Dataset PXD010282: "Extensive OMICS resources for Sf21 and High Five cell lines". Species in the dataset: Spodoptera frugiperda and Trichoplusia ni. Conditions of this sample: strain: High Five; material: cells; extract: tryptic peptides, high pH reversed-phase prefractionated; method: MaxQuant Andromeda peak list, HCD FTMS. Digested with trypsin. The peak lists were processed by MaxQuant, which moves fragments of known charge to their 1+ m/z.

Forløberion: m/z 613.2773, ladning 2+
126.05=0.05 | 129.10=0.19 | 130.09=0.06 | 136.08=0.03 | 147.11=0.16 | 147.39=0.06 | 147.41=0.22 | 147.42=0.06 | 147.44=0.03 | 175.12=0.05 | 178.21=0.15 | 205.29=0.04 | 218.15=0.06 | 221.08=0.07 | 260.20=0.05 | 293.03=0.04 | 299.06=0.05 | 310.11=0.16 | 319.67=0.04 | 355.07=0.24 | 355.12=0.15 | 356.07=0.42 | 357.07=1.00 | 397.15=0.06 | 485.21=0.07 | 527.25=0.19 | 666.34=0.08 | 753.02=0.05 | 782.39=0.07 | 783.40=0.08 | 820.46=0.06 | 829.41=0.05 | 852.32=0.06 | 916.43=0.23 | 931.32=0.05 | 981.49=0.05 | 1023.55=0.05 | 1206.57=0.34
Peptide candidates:
* GDHSYYENLK, 0.99
Chemical formula: C54H76N14O19
Intensity explained: 27%
Bonds covered: 7 of 9
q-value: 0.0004
Fragment annotation: 129.10 y1-H2O | 130.09 y1-NH3 | 136.08 immonium Y | 147.11 y1 | 260.20 y2 | 310.11 b3 | 397.15 b4 | 527.25 y8++ | 666.34 y5 | 829.41 y6 | 852.32 b7 | 916.43 y7